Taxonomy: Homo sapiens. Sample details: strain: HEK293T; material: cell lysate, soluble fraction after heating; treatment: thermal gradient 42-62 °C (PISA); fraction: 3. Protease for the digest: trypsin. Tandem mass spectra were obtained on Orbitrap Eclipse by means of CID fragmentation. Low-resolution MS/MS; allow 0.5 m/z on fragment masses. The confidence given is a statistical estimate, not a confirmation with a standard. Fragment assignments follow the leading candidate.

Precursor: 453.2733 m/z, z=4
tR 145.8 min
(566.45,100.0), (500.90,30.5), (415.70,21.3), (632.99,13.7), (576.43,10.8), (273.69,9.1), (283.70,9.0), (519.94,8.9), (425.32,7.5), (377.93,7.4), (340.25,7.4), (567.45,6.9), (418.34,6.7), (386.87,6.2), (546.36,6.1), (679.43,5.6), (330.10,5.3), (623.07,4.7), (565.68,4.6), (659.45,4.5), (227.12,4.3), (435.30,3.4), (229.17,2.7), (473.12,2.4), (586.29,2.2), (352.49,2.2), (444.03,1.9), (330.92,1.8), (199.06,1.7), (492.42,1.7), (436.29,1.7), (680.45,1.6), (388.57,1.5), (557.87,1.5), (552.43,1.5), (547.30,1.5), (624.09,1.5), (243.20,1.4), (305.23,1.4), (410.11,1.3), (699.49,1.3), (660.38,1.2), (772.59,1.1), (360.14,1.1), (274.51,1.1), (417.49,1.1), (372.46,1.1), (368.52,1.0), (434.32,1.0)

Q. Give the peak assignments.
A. 283.70 y2++ +DK[+304.2071] | 679.43 y3 +L | 340.25 y3++ | 519.94 y6++ +NNM | 576.43 y7++ +I | 632.99 y8++ +L | 418.34 b1 +[+304.2071]-I | 546.36 b2 +Q | 273.69 b2++ | 659.45 b3 +L | 500.90 b6++ +INN | 623.07 b8++ +ML | 566.45 b7++ or y2 | 547.30 b2 isotope | 660.38 b3 isotope | 680.45 y3 isotope

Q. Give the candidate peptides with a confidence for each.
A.
#1 [+304.2071]-IQLINNMLDK[+304.2071] - very strong, 99%